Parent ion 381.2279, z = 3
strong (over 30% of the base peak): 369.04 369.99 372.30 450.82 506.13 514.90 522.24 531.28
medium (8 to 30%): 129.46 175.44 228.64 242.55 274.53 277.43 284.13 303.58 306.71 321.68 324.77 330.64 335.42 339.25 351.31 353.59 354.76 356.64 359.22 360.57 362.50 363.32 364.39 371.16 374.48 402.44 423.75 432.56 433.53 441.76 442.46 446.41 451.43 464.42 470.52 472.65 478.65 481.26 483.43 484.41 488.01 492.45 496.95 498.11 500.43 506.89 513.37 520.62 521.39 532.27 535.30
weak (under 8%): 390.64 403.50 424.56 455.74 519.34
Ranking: {"LKQLQEQVR": "near certain, 99%"}
Modifications: none; Monoisotopic mass: 1140.6615 Da; Precursor mass error: +0.3 ppm; Share of listed intensity explained: 18%; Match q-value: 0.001
Peaks accounted for: 450.82 (y7^2) | 483.43 (b4) | 514.90 (y8^2) | 531.28 (y4) | 532.27 (y4 iso1)

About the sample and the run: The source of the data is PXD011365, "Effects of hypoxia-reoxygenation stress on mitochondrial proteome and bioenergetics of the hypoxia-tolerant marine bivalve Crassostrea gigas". The biological material was derived from Magallana gigas. Sample conditions: material: gill mitochondria; extract: phosphoprotein-enriched mitochondrial proteins. Digestion of the proteins employed trypsin. The fragment scans are low resolution (about ±0.5 m/z).